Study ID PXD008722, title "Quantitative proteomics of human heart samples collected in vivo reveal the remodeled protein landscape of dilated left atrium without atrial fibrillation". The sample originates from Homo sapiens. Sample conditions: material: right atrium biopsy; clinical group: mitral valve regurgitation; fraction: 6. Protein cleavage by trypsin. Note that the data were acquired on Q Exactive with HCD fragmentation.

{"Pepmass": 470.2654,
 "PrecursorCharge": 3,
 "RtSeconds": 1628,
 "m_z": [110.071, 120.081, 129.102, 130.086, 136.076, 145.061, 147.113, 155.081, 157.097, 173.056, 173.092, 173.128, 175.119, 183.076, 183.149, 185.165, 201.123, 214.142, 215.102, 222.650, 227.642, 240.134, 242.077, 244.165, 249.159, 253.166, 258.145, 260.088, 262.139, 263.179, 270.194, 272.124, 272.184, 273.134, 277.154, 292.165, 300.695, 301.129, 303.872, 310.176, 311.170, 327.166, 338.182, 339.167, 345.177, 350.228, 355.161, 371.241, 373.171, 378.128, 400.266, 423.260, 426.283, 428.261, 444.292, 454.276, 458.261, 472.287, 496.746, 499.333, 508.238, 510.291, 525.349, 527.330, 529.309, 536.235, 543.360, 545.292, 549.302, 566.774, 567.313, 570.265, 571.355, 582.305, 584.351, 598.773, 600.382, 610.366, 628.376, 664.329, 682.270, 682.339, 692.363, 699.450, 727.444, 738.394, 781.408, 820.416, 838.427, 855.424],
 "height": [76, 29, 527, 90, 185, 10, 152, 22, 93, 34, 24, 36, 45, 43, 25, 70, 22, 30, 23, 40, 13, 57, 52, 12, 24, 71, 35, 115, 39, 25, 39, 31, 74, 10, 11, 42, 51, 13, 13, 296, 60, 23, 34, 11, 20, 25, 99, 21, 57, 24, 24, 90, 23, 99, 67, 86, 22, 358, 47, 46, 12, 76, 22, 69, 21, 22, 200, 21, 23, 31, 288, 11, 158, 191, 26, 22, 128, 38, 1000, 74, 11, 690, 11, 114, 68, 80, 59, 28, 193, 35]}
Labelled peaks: 147.113: y1 +K, 310.176: y2 +Y, 423.260: y3 +L, 510.291: y4 +S, 567.313: y5 +G, 682.339: y6 +D, 781.408: y7 +V, 838.427: y8 +G, 270.194: b2 +LR, 371.241: b3 +T, 472.287: b4 +T, 571.355: b5 +V, 628.376: b6 +G, 727.444: b7 +V, 129.102: y1-18, 130.086: y1-17, 292.165: y2-18, 549.302: y5-18, 664.329: y6-18, 820.416: y8-18, 253.166: b2-17, 454.276: b4-18, 227.642: b4-18(2+), 610.366: b6-18, 444.292: a4, 543.360: a5, 600.382: a6, 699.450: a7, 145.061: internal-GS, 157.097: internal-VG, 173.056: internal-DG, 173.128: internal-TV-28, 201.123: internal-TV, 215.102: internal-VD, 240.134: internal-TVG-18, 242.077: internal-DGS-18, 249.159: internal-LY-28, 258.145: internal-TVG, 260.088: internal-DGS, 272.124: internal-GVD, 277.154: internal-LY, 373.171: internal-DGSL, 136.076: imm(Y)
Possible peptides:
- LRTTVGVDGSLYK	0.99
Modifications: none
Calculated monoisotopic mass: 1407.7722 Da
Matched intensity: 76%
Bond coverage: 11 of 12
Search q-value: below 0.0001
Taxon: Homo sapiens
Precursor neutral mass: 1407.774 Da